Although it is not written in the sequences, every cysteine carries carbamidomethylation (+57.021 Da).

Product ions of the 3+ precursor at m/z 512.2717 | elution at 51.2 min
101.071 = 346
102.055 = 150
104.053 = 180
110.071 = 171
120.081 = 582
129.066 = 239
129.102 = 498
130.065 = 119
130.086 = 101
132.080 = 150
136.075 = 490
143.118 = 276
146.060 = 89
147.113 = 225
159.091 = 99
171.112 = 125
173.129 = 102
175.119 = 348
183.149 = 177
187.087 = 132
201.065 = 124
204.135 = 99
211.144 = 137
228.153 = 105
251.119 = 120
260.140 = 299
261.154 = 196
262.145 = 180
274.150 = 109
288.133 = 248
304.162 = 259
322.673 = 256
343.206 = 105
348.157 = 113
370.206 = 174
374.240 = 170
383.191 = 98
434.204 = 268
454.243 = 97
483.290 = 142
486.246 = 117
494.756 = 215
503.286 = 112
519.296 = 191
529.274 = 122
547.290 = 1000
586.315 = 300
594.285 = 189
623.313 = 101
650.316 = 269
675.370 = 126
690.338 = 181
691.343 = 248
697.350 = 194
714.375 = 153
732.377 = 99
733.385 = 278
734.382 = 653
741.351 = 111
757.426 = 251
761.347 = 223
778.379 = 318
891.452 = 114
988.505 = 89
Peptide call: KASM(+15.99)IPLQM(+15.99)ELGGK - 99%
Mods: oxidation on M4 and oxidation on M9; Chemical formula: C65H115N17O21S2; Calculated mass: 1533.7895 Da; Mass error: +2.5 ppm; Backbone bonds with an ion: 10 of 13; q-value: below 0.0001; Residues the ladder does not order: K1-M4
Ion assignments:
101.071 = 346 Q immonium
102.055 = 150 E immonium
104.053 = 180 M immonium
110.071 = 171 n/a
120.081 = 582 n/a
129.066 = 239 n/a
129.102 = 498 y1-H2O
130.065 = 119 n/a
130.086 = 101 y1-NH3
132.080 = 150 n/a
136.075 = 490 n/a
143.118 = 276 n/a
146.060 = 89 n/a
147.113 = 225 y1
159.091 = 99 n/a
171.112 = 125 n/a
173.129 = 102 n/a
175.119 = 348 n/a
183.149 = 177 n/a
187.087 = 132 n/a
201.065 = 124 n/a
204.135 = 99 y2
211.144 = 137 n/a
228.153 = 105 n/a
251.119 = 120 n/a
260.140 = 299 n/a
261.154 = 196 y3
262.145 = 180 n/a
274.150 = 109 b5 2+
288.133 = 248 n/a
304.162 = 259 n/a
322.673 = 256 b6 2+
343.206 = 105 n/a
348.157 = 113 internal SM(+15.99)I
370.206 = 174 b7-H2O 2+
374.240 = 170 y4
383.191 = 98 n/a
434.204 = 268 b4
454.243 = 97 n/a
483.290 = 142 b5-CH4SO
486.246 = 117 y5-NH3
494.756 = 215 y9 2+
503.286 = 112 y5
519.296 = 191 a5
529.274 = 122 b5-H2O
547.290 = 1000 b5
586.315 = 300 y6-CH4SO
594.285 = 189 n/a
623.313 = 101 n/a
650.316 = 269 y6
675.370 = 126 n/a
690.338 = 181 n/a
691.343 = 248 n/a
697.350 = 194 n/a
714.375 = 153 y7-CH4SO
732.377 = 99 n/a
733.385 = 278 n/a
734.382 = 653 n/a
741.351 = 111 n/a
757.426 = 251 b7
761.347 = 223 y7-NH3
778.379 = 318 y7
891.452 = 114 y8
988.505 = 89 y9

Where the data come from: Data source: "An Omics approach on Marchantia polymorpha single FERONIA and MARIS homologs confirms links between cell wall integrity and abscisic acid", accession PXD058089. The material is from Marchantia polymorpha. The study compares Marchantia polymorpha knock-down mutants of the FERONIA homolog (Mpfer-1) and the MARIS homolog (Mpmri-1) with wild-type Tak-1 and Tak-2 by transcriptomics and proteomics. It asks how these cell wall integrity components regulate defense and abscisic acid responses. Proteins were cut into peptides with trypsin. Tandem mass spectra were obtained on Q Exactive Plus by means of HCD fragmentation.